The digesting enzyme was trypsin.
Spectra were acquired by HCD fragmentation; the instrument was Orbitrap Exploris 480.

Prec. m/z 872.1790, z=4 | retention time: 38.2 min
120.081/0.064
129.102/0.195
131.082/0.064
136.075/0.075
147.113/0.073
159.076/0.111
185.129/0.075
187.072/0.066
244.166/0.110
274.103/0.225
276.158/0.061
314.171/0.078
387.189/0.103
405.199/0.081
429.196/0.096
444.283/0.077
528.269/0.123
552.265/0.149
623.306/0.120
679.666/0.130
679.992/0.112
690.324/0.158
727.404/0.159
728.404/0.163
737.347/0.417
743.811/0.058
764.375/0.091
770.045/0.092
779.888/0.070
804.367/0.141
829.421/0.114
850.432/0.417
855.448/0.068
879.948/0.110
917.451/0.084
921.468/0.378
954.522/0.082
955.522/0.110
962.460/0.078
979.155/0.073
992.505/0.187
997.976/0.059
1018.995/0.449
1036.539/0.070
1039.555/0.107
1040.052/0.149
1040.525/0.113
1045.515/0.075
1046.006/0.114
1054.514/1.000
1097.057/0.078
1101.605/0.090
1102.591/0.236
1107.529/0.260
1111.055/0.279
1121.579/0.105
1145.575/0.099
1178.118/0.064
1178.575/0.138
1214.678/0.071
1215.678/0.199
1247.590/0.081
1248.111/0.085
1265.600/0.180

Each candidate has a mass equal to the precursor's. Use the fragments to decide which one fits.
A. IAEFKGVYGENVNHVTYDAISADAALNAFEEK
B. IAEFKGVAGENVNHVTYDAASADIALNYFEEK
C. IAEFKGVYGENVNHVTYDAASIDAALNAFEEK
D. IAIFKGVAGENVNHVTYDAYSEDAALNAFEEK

Answer: A (IAEFKGVYGENVNHVTYDAISADAALNAFEEK). Compare the matched b and y ions: 23 for A, 6 for B, 19 for C and 12 for D.

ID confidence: 99%
Peaks accounted for:
120.08 → Imm-F
129.10 → y1-H2O
131.08 → internal-SA-CO
136.08 → Imm-Y
147.11 → y1
159.08 → internal-SA
185.13 → b2
187.07 → internal-GE
274.10 → internal-SAD
276.16 → y2
314.17 → b3
387.19 → y3-H2O
405.20 → y3
552.27 → y4
623.31 → y5
679.67 → b18+++
727.40 → b7-H2O
728.40 → b7-NH3
737.35 → y6
770.05 → b21+++
779.89 → b14++
829.42 → b15++
850.43 → y7
879.95 → b16++
921.47 → y8
992.51 → y9
1019.00 → b18++
1045.52 → b19-H2O++
1046.01 → b19-NH3++
1054.51 → b19++
1107.53 → y10
1111.06 → b20++
1145.58 → b21-H2O++
1178.58 → y11
1247.59 → b23++
1265.60 → y12